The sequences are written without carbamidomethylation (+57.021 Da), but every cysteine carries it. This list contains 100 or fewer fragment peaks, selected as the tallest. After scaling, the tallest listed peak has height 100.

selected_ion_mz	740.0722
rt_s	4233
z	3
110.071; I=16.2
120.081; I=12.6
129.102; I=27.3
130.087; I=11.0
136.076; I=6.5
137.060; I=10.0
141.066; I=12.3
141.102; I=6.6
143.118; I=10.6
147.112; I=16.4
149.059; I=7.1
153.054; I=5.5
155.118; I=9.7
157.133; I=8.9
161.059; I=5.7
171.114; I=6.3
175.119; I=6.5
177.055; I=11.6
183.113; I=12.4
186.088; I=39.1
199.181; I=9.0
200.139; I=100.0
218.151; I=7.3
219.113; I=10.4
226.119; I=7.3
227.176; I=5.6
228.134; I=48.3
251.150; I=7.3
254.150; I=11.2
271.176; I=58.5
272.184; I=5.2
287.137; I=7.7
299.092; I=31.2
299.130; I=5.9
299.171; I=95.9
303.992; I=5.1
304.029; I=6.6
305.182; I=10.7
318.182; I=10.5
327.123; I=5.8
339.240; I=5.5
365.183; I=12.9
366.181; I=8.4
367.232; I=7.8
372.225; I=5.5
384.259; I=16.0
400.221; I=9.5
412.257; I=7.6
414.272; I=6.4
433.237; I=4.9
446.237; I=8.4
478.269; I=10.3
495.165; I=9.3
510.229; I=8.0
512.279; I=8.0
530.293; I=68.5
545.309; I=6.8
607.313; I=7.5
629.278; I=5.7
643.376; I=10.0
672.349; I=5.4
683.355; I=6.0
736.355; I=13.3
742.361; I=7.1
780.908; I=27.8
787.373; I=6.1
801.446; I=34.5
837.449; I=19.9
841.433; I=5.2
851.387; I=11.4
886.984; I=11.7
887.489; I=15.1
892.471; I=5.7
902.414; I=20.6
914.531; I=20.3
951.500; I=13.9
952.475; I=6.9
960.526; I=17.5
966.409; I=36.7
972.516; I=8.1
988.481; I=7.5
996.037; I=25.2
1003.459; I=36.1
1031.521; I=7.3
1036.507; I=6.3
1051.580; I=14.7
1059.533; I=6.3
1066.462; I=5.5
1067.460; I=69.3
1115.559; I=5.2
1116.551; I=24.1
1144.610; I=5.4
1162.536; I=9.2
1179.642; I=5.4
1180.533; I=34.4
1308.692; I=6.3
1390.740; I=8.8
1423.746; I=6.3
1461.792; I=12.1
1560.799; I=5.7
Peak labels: y1 147.112; y3 305.182; y4 433.237; y5 530.293; y6 643.376; y8 801.446; y9 914.531; y10 1051.580; y13 1423.746; y14 1560.799; y14^2 780.908; y15^2 837.449; y16^2 886.984; y17^2 960.526; y18^2 996.037; b2 228.134; b3 299.171; b4 446.237; b5 545.309; y1-18 129.102; y1-17 130.087; y5-18 512.279; b8-18 892.471; a2 200.139; a3 271.176; internal QG 186.088; internal AF 219.113; internal PQ 226.119; internal IH 251.150; internal AFV 318.182; internal HDEK 510.229; imm H 110.071; imm F 120.081; y16^2+i 887.489
Match: NIAFVIHDEKHISALPQGTK - 99%
Mods: none
Formula: C100H160N28O29
Intensity explained: 52%
Bonds covered: 14 of 19
Species: Helicobacter cinaedi
Order not fixed by the main ion series: N1-I2, D8-K10, S13-A14, G18-T19

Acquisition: The sample comes from Helicobacter cinaedi CCUG 18818 = ATCC BAA-847. Bacterial cells lysed in SDS/urea, reduced with DTT, alkylated with iodoacetamide, trypsin digested, StageTip desalted; nanoLC on 50 cm C18 column, Q Exactive HF-X DDA top-15 HCD; Mascot and X! Tandem search. Sample details: strain: ATCC BAA-847. Digestion: trypsin.